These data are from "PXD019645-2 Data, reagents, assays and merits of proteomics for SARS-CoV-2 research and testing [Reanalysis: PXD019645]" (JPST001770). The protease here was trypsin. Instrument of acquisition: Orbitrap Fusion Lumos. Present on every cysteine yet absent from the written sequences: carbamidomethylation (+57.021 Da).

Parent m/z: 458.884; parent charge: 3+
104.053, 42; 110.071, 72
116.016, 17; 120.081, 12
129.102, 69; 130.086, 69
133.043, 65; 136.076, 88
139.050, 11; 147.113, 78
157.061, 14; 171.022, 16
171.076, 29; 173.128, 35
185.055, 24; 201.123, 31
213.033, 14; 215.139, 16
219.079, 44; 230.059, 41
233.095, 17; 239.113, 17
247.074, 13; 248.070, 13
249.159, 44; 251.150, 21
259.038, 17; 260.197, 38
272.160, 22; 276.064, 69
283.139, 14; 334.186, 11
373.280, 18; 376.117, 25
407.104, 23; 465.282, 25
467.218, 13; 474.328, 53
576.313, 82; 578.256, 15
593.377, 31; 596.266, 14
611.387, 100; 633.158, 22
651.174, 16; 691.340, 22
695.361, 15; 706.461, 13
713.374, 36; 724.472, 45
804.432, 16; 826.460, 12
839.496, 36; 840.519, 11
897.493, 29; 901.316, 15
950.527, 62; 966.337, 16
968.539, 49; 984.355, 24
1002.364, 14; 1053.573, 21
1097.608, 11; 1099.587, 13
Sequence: CDMEDIHTLLK
Reliability: very high, 99%
Competing matches: -
PTMs: only the fixed ones
Calculated monoisotopic mass: 1373.6319 Da
Intensity explained: 61%
Cleavages seen: 9 of 10
Observed mass: 1373.630 Da
Residues whose order the peaks leave open: C1-D2
Identified fragments: y(5) = 611.39 | y(1) = 147.11 | H immonium = 110.07 | y(1)-H2O = 129.10 | b(2) = 276.06 | y(1)-NH3 = 130.09 | a(1) = 133.04 | y(8)-H2O = 950.53 | y(4) = 474.33 | y(8) = 968.54 | y(6) = 724.47 | int. DM-CO = 219.08 | M immonium = 104.05 | y(2) = 260.20 | y(7) = 839.50 | y(5)-H2O = 593.38 | int. DME = 376.12 | int. IHTL = 465.28 | b(8)-H2O = 984.36 | b(3) = 407.10 | b(5)-H2O = 633.16 | int. IH = 251.15 | y(3) = 373.28 | int. HT = 239.11 | int. TL = 215.14 | b(5) = 651.17 | b(7) = 901.32 | b(8) = 1002.36 | y(9) = 1099.59 | y(6)-H2O = 706.46 | a(2) = 248.07 | int. DM = 247.07